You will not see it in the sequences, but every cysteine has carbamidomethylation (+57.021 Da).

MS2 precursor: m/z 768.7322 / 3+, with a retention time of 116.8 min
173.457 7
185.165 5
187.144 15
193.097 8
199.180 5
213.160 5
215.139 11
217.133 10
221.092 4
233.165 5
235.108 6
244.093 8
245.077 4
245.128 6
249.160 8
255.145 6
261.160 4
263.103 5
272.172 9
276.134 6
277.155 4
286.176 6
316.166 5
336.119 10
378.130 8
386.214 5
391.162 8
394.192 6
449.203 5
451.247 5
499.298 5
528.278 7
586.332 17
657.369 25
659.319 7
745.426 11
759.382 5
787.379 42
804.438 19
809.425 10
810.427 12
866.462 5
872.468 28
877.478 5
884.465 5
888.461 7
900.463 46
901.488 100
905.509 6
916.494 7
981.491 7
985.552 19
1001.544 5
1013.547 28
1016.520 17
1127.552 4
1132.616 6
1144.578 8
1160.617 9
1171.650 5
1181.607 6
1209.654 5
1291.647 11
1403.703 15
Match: IREEMQIIFQDPFASLNPR
Est. probability: 50%
Competing matches: LREEMQIIFQDPFASLNPR, 50%
I/L variants: identical fragment masses.
Precursor neutral mass: 2303.175 Da
Peaks accounted for under the best match:
901.488  y8
900.463  b7
787.379  b6
1013.547  b8
872.468  a7
657.369  y6
985.552  a8
804.438  y7
1016.520  y9
586.332  y5
1403.703  b11
1291.647  y11
217.133  int. PF-CO
272.172  y2
1160.617  b9
1144.578  y10
391.162  int. FQD
244.093  int. QD
659.319  b5
528.278  b4
276.134  int. FQ
394.192  b6++
1132.616  a9
255.145  y2-NH3
245.128  int. PF
233.165  int. IF-CO
759.382  a6
451.247  y8++
316.166  int. PFA
386.214  y3
884.465  y8-NH3
499.298  y4
261.160  int. IF
1127.552  y10-NH3

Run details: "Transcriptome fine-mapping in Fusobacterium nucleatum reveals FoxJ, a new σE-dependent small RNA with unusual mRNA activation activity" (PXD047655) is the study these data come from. The sample was obtained from Fusobacterium nucleatum subsp. nucleatum ATCC 23726. Experimental condition: strain: ATCC 23726; material: cells; genome: NZ_CP028109.1. Digestion was done with trypsin. Precursors were fragmented using HCD; instrument: Orbitrap Fusion.